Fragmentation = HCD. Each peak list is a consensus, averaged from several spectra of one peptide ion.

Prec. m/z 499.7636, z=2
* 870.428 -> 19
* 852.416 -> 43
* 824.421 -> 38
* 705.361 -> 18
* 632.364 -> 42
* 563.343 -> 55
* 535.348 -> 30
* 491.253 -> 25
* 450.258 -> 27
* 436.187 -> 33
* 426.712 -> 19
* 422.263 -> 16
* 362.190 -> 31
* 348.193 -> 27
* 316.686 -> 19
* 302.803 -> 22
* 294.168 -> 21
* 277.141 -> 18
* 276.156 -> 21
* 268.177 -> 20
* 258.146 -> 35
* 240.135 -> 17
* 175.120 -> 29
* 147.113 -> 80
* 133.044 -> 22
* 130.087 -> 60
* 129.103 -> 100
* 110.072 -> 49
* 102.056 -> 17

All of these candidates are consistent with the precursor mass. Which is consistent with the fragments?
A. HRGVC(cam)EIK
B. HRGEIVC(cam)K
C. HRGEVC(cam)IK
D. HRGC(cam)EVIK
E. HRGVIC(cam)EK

Best fit: E
Matched b and y fragment ions: 6 for A, 5 for B, 5 for C, 5 for D and 10 for E.

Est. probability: 0.99
Ions assigned:
- y1-H2O, 129.10
- y1, 147.11
- y1-NH3, 130.09
- b5, 563.34
- immonium H, 110.07
- b7, 852.42
- a7, 824.42
- y2-H2O, 258.15
- y3, 436.19
- b6(2+), 362.19
- a5, 535.35
- b4, 450.26
- precursor-NH3(2+), 491.25
- immonium C(cam), 133.04
- y2, 276.16
- b2, 294.17
- b7(2+), 426.71
- b2-NH3, 277.14
- y6, 705.36
- immonium E, 102.06
- a4, 422.26